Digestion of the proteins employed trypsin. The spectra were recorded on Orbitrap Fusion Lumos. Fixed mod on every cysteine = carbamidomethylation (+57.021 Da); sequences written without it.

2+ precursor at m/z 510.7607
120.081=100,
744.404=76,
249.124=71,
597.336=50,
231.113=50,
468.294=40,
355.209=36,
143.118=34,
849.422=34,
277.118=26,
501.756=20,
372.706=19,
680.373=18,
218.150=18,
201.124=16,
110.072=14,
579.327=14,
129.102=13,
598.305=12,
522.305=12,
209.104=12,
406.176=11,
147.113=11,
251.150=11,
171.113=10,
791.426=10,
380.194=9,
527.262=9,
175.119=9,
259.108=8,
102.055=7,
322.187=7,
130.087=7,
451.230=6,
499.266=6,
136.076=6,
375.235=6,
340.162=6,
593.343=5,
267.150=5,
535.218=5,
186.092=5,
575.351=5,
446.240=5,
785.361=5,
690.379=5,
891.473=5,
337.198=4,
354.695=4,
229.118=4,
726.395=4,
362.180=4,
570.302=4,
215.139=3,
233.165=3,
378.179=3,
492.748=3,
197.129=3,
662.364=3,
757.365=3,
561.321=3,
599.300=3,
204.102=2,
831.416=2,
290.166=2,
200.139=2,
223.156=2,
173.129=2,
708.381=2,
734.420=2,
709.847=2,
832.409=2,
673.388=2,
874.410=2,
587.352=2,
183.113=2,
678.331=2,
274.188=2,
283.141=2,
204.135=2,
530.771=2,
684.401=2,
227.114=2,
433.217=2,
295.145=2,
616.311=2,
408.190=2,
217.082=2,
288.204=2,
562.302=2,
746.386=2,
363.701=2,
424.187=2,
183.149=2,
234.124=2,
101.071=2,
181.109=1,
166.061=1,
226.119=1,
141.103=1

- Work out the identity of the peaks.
  147.113 (y1 +K), 218.150 (y2 +A), 355.209 (y3 +H), 468.294 (y4 +L), 597.336 (y5 +E), 744.404 (y6 +F), 372.706 (y6^2), 891.473 (y7 +F), 446.240 (y7^2), 277.118 (b2 +EF), 424.187 (b3 +F), 874.410 (b7), 129.102 (y1-18), 130.087 (y1-17), 200.139 (y2-18), 201.124 (y2-17), 337.198 (y3-18), 579.327 (y5-18), 290.166 (y5-18^2), 726.395 (y6-18), 363.701 (y6-18^2), 259.108 (b2-18), 406.176 (b3-18), 535.218 (b4-18), 785.361 (b6-18), 102.055 (a1), 249.124 (a2), 501.756 (precursor-18^2), 181.109 (int HA-28), 209.104 (int HA), 223.156 (int LH-28), 251.150 (int LH), 267.150 (int FF-28), 295.145 (int FF), 322.187 (int LHA), 362.180 (int ELH-18), 380.194 (int ELH), 451.230 (int ELHA), 527.262 (int FELH), 110.072 (imm(H)), 120.081 (imm(F))

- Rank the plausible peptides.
  EFFELHAK [0.99]

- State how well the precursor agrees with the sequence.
  The calculated m/z comes out at 510.7611, for an error of -0.8 ppm.